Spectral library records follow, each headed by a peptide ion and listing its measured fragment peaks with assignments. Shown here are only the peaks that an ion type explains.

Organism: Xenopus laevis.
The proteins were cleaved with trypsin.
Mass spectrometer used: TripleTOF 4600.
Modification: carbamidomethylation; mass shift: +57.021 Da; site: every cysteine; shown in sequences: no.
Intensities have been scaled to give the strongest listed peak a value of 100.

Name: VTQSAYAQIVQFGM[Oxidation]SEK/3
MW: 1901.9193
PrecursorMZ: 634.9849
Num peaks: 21
201.121 16 b2
311.173 16 b3-H2O
469.236 21 b5-H2O
487.247 31 b5
503.252 30 y5-CH4SO
567.250 59 y5
632.298 44 b6-H2O
650.323 88 b6
703.344 13 b7-H2O
704.336 18 b7-NH3
714.320 91 y6
721.346 13 b7
778.381 16 y7-CH4SO
825.363 97 y7-NH3
831.412 12 b8-H2O
842.373 100 y7
849.418 86 b8
877.446 48 y8-CH4SO
941.440 17 y8
945.487 14 b9-NH3
962.504 36 b9
Probability correct: 0.99

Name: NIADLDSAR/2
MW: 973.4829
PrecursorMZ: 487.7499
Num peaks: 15
200.140 27 a2
211.111 1 b2-NH3
228.134 5 b2
229.130 4 y2-NH3
299.175 2 b3
316.160 1 y3-NH3
333.189 11 y3
414.192 2 b4
448.216 6 y4
479.244 2 prec-NH3^2
561.304 14 y5
676.328 22 y6
729.348 3 b7
747.367 100 y7
860.446 1 y8
Probability correct: 0.99

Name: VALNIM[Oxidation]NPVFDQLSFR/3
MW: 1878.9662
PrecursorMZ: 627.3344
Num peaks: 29
235.108 3 SF internal
262.088 2 M[Oxidation]N internal
263.102 4 FD internal
284.200 3 b3
322.188 4 y2
392.190 4 y3-NH3
398.244 4 b4
409.221 13 y3
459.225 4 PVFD internal
472.225 2 IM[Oxidation]NP internal
489.213 2 NIM[Oxidation]N internal
494.300 3 b5-NH3
511.332 9 b5
522.310 12 y4
587.291 3 PVFDQ internal
603.310 3 y10-NH3^2
633.344 8 y5-NH3
641.344 4 b6-NH3
650.367 33 y5
658.365 9 b6
708.409 3 b7-CH4SO
755.383 14 b7-NH3
765.393 25 y6
772.400 5 b7
894.458 2 y7-H2O
895.445 7 y7-NH3
912.469 100 y7
1011.533 2 y8
1108.582 11 y9
Probability correct: 0.99

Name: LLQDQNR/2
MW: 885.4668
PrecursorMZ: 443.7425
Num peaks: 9
227.175 9 b2
321.654 7 y5-H2O^2
400.195 4 y3-NH3
417.226 16 y3
642.303 4 y5-H2O
643.293 20 y5-NH3
660.315 100 y5
756.383 4 y6-NH3
773.402 19 y6
Probability correct: 0.95